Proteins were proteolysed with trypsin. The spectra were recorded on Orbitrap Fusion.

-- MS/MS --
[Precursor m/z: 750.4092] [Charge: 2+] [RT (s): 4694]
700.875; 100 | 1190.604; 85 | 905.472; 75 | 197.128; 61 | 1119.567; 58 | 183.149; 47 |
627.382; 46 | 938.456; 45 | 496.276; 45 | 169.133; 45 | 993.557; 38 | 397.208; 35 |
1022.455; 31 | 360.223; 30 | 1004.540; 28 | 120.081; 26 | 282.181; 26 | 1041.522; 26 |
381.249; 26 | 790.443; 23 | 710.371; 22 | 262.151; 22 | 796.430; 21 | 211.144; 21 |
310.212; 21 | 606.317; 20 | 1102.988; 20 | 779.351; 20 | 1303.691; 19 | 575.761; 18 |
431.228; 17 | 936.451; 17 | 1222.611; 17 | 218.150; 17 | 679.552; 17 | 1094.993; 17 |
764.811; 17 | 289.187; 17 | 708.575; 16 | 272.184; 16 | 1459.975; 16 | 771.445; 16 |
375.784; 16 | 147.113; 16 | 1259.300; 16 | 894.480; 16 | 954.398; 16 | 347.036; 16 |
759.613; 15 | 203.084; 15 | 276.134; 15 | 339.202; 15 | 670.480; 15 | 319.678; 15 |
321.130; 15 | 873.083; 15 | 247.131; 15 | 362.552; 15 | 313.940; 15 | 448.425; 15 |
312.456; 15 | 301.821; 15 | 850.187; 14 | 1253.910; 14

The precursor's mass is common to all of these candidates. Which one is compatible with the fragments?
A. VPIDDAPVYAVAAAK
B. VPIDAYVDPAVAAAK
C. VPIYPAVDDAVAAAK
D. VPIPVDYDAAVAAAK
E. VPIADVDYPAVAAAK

Answer: E

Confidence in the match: 99%
Annotated peaks: 147.113 is y1; 169.133 is a2; 183.149 is int. PI-28; 197.128 is b2; 211.144 is int. PI; 218.150 is y2; 282.181 is int. PIA; 289.187 is y3; 310.212 is b3; 339.202 is int. PAVA; 360.223 is y4; 381.249 is b4; 397.208 is int. PIAD; 431.228 is int. YPAV; 496.276 is b5; 627.382 is y7; 700.875 is y14^2; 710.371 is b7; 790.443 is y8; 905.472 is y9; 1004.540 is y10; 1041.522 is b10; 1119.567 is y11; 1190.604 is y12; 1303.691 is y13